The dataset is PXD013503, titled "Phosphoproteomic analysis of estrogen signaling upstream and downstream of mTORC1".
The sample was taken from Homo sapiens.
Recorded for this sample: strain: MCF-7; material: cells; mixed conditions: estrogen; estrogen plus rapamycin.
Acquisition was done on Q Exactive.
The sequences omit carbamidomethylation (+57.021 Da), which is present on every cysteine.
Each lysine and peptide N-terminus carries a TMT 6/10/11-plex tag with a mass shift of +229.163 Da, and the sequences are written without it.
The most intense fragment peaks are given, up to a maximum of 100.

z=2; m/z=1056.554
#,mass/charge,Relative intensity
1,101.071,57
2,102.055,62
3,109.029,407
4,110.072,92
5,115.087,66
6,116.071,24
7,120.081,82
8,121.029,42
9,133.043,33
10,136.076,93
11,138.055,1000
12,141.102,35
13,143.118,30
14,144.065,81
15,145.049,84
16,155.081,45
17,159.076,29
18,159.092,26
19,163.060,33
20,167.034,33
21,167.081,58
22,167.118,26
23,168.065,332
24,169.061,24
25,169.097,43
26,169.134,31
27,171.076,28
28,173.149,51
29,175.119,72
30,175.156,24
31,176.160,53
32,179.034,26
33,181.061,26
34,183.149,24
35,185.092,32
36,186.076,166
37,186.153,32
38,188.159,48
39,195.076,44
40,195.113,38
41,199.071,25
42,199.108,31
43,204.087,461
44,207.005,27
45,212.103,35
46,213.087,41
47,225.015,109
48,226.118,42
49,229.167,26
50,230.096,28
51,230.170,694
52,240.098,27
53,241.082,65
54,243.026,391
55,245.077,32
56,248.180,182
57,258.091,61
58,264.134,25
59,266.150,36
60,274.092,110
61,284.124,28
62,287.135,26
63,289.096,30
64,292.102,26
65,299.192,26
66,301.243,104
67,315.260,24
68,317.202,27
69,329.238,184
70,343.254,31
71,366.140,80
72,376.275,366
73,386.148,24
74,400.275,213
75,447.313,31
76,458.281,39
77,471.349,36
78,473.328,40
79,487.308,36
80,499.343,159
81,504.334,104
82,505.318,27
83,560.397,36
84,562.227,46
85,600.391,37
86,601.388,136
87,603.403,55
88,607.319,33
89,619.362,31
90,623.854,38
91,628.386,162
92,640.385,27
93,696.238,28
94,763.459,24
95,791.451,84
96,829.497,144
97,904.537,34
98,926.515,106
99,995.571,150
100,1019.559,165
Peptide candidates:
#1 VAVEYLDPS(ph)PEVQK 0.99
PTMs: phosphorylation on S9 | Intensity explained: 33% | Bond coverage: 11 of 13 | Precursor neutral mass: 2111.093 Da | Residues whose order the peaks leave open: P8-S9, P10-E11
Peak labels: 230.17 [whole tag]; 376.28 [y1]; 400.28 [b2]; 329.24 [b1]; 1019.56 [b7]; 628.39 [b4]; 499.34 [b3]; 995.57 [y7-H3PO4]; 829.50 [y5]; 504.33 [y2]; 301.24 [a1]; 136.08 [imm Y]; 791.45 [b5]; 102.06 [imm E]; 101.07 [imm Q]; 603.40 [y3]; 600.39 [a4]; 471.35 [a3]; 487.31 [y2-NH3]; 904.54 [b6]; 763.46 [a5]